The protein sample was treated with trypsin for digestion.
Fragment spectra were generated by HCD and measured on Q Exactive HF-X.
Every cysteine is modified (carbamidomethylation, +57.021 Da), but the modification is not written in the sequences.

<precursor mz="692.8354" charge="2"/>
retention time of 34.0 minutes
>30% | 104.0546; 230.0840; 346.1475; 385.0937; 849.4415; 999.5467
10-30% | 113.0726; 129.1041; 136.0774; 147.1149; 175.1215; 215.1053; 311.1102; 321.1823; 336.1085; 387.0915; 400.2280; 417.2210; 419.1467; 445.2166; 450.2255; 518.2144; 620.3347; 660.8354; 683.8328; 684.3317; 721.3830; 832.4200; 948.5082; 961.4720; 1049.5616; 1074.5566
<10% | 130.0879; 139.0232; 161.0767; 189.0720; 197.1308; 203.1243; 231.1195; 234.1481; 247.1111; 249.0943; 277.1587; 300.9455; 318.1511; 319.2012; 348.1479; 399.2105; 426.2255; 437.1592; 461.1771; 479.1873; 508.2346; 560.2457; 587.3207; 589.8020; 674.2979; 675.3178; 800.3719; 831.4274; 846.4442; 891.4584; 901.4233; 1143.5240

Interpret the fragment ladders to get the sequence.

At charge 2+, a precursor m/z of 692.8354 gives a neutral mass of 1383.656 Da.

The y ions, taken from the C-terminus, build up from water plus a proton (19.018):
y1 147.1149: +128.0971 = K
y2 234.1481: +87.0332 = S
y3 321.1823: +87.0342 = S
y4 450.2255: +129.0432 = E
y6 620.3347: +170.1092 = a gap, perhaps A + V, or G + L/I
y7 721.3830: +101.0483 = T
y8 849.4415: +128.0585 = Q
y9 948.5082: +99.0667 = V
y10 1049.5616: +101.0534 = T
Mass difference, last y ion to MH+: 335.10 = a gap of unknown composition

Beginning at a proton (1.007), read the b ions from the N-terminus:
b2 189.0720: +188.0647 = a gap, perhaps G + M, or S + T
b3 336.1085: +147.0365 = M(+15.99)
b4 437.1592: +101.0507 = T

Together the steps give <188.0647>M(+15.99)TVQT<170.1092>ESSK, with each open stretch written as its mass.

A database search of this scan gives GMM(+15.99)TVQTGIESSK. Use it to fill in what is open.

- GM: calculated 188.062, observed 188.0647
- GI: calculated 170.106, observed 170.1092
The whole peptide comes to 1383.637 Da, against 1383.656 measured.

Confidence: 98%
What each peak is: 104.0546 M immonium | 129.1041 y1-H2O | 130.0879 y1-NH3 | 147.1149 y1 | 161.0767 a2 | 189.0720 b2 | 234.1481 y2 | 321.1823 y3 | 336.1085 b3 | 400.2280 int QTGI | 419.1467 b4-H2O | 437.1592 b4 | 450.2255 y4 | 518.2144 b5-H2O | 589.8020 y11-H2O++ | 620.3347 y6 | 660.8354 parent-CH4SO++ | 683.8328 parent-H2O++ | 684.3317 parent-H2O++ isotope | 721.3830 y7 | 831.4274 y8-H2O | 832.4200 y8-NH3 | 849.4415 y8 | 948.5082 y9 | 1049.5616 y10
Likely also present: YM(+15.99)IDDGQQVTAK (2+, m/z 692.83): 311.1102 b2 | 319.2012 y3 | 846.4442 y8 | 961.4720 y9 | 1074.5566 y10